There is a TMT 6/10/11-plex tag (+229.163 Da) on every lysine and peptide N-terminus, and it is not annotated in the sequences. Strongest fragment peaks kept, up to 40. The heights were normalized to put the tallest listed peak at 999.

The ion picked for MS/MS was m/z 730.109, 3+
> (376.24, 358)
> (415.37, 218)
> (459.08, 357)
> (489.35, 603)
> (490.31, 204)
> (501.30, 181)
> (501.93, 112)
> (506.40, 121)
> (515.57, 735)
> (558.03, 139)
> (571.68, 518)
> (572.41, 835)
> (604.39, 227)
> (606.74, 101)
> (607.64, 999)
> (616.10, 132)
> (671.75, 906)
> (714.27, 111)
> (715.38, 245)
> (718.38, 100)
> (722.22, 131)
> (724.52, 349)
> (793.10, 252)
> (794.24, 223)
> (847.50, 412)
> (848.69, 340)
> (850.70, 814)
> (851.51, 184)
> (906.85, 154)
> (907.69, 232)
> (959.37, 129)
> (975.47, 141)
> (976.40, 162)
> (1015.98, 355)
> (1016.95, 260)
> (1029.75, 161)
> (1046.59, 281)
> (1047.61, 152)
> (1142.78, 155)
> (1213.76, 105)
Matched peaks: 376.24: y1; 489.35: y2; 604.39: y3; 847.50: y5; 975.47: y6; 1046.59: y7; 415.37: b3²⁺; 459.08: b4²⁺; 1029.75: b5; 515.57: b5²⁺; 1142.78: b6; 1213.76: b7; 607.64: b7²⁺; 671.75: b8²⁺; 793.10: b10²⁺; 850.70: b11²⁺; 906.85: b12²⁺; 715.38: y4-NH3; 490.31: y2 isotope; 1047.61: y7 isotope
Likeliest peptide: KLESILAQDQDLK (high)
Molecular formula: C89[13C]12H173N20[15N]3O29
Matched intensity: 61%
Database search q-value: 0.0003
Protein match: Probable ATP-dependent RNA helicase DDX10 (DDX10, Q13206)
Residues: 453-465
Organism: Homo sapiens

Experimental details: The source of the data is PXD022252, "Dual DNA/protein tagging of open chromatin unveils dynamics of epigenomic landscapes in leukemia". The sample derives from Homo sapiens. Sample details: material: nuclear lysate; extract: streptavidin enrichment of biotin-tagged chromatin proteins. Proteins were cut into peptides with trypsin. Which instrument and fragmentation? LTQ Orbitrap and CID. Expect fragment mass errors of up to 0.5 m/z.